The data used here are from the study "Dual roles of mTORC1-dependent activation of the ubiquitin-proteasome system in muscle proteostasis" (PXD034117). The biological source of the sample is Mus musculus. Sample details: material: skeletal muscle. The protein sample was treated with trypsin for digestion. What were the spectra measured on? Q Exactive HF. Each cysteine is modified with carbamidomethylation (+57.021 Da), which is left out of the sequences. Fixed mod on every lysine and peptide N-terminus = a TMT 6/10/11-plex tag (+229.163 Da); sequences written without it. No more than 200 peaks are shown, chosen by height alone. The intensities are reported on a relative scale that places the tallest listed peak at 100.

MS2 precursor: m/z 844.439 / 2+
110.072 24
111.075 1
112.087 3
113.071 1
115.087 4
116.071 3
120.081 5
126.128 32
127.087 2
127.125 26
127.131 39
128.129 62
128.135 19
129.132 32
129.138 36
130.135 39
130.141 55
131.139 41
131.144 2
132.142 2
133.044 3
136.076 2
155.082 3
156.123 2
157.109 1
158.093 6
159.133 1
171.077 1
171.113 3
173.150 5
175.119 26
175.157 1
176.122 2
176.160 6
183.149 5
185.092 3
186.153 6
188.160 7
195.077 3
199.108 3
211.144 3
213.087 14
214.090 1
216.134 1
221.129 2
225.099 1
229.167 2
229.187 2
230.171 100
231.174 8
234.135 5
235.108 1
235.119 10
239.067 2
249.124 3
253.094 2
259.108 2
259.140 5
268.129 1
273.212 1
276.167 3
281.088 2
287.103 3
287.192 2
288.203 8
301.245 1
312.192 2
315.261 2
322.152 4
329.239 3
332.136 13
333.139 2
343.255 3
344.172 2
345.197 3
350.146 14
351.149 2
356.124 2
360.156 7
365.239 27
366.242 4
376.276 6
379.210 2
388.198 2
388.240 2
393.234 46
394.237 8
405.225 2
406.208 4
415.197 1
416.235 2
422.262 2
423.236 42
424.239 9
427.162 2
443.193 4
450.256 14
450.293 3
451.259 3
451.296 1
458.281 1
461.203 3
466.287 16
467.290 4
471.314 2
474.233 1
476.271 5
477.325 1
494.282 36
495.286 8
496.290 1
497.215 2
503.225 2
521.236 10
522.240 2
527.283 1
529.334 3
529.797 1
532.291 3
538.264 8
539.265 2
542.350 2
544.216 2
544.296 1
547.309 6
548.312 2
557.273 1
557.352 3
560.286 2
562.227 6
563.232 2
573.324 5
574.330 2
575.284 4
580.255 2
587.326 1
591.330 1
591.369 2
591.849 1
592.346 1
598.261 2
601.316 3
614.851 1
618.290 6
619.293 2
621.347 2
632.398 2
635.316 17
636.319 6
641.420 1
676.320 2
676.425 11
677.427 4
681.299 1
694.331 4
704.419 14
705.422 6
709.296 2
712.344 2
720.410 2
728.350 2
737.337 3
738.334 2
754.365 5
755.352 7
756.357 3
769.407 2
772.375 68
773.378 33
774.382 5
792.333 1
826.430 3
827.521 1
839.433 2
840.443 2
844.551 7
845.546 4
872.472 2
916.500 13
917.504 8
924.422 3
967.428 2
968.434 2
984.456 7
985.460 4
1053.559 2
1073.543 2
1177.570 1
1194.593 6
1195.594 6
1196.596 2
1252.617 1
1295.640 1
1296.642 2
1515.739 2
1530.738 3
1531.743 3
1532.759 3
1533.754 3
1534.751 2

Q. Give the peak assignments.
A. 175.119: y_1 | 276.167: y_2 | 423.236: y_3 | 538.264: y_4 | 635.316: y_5 | 772.375: y_6 | 984.456: y_8 | 1194.593: y_10 | 1295.640: y_11 | 393.234: b_1 | 494.282: b_2 | 591.330: b_3 | 704.419: b_4 | 916.500: b_6 | 1053.559: b_7 | 527.283: b_7 2+ | 157.109: y_1-H2O | 158.093: y_1-NH3 | 259.140: y_2-NH3 | 405.225: y_3-H2O | 406.208: y_3-NH3 | 521.236: y_4-NH3 | 618.290: y_5-NH3 | 754.365: y_6-H2O | 755.352: y_6-NH3 | 967.428: y_8-NH3 | 1177.570: y_10-NH3 | 476.271: b_2-H2O | 573.324: b_3-H2O | 365.239: a_1 | 466.287: a_2 | 676.425: a_4 | 171.113: int TP-CO | 183.149: int PI-CO | 185.092: int PD-CO | 199.108: int TP | 211.144: int PI | 213.087: int PD | 221.129: int FT-CO | 225.099: int DH-CO | 235.119: int HP | 249.124: int FT | 253.094: int DH | 312.192: int TPI | 350.146: int PDH | 360.156: int PDF | 461.203: int PDFT | 497.215: int HPDF | 560.286: int PIPDH | 562.227: int PDHPD | 709.296: int PDHPDF | 110.072: imm. H | 112.087: imm. R-NH3 | 120.081: imm. F | 136.076: imm. Y | 230.171: whole tag | 126.128: reporter | 127.125: reporter | 127.131: reporter | 128.129: reporter | 128.135: reporter | 129.132: reporter | 129.138: reporter | 130.135: reporter | 130.141: reporter | 131.139: reporter | 131.144: reporter | 111.075: imm. H iso1 | 132.142: reporter iso1 | 176.122: y_1 iso1 | 214.090: int PD iso1 | 231.174: whole tag iso1 | 351.149: int PDH iso1 | 366.242: a_1 iso1 | 394.237: b_1 iso1 | 424.239: y_3 iso1 | 467.290: a_2 iso1 | 495.286: b_2 iso1 | 496.290: b_2 iso2 | 522.240: y_4-NH3 iso1 | 539.265: y_4 iso1 | 563.232: int PDHPD iso1 | 574.330: b_3-H2O iso1 | 619.293: y_5-NH3 iso1 | 636.319: y_5 iso1 | 677.427: a_4 iso1 | 705.422: b_4 iso1 | 756.357: y_6-NH3 iso1 | 773.378: y_6 iso1 | 774.382: y_6 iso2 | 917.504: b_6 iso1 | 968.434: y_8-NH3 iso1 | 985.460: y_8 iso1 | 1195.594: y_10 iso1 | 1196.596: y_10 iso2 | 1296.642: y_11 iso1

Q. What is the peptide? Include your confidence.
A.
1) YTPIPDHPDFTR, 99%